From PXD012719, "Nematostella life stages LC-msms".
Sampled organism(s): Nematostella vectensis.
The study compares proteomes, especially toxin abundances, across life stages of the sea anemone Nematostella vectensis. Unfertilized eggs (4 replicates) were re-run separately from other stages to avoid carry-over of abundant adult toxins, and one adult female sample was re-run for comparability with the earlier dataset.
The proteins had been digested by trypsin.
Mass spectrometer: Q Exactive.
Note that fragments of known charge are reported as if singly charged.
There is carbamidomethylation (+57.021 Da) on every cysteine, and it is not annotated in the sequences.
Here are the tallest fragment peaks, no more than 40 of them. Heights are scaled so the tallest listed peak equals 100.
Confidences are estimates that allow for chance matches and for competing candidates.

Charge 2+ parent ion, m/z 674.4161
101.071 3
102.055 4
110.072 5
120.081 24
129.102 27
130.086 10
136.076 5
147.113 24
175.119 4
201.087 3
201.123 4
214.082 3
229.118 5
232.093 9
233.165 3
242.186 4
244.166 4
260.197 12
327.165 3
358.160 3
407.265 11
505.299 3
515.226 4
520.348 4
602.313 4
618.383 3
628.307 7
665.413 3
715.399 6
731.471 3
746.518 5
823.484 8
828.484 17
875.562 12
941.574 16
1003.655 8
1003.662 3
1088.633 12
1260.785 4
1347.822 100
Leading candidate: SGSLKEILIFIK (0.99)
PTMs: none; Theoretical neutral mass: 1346.8173 Da; Mass error: +0.2 ppm; Explained intensity: 83%; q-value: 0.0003; Protein match: ADF-H domain-containing protein (NEMVEDRAFT_v1g236760, A7RYS8); Precursor neutral mass: 1346.818 Da
Ions assigned: 102.06 [E immonium]; 120.08 [F immonium]; 129.10 [y1-H2O]; 130.09 [y1-NH3]; 147.11 [y1]; 201.12 [internal SL]; 214.08 [b3-H2O]; 232.09 [b3]; 242.19 [y2-H2O]; 260.20 [y2]; 327.17 [b4-H2O]; 407.27 [y3]; 520.35 [y4]; 602.31 [b6]; 665.41 [precursor-H2O^2]; 715.40 [b7]; 746.52 [y6]; 828.48 [b8]; 875.56 [y7]; 941.57 [b9]; 1003.66 [y8]; 1088.63 [b10]; 1260.79 [y11]; 1347.82 [precursor]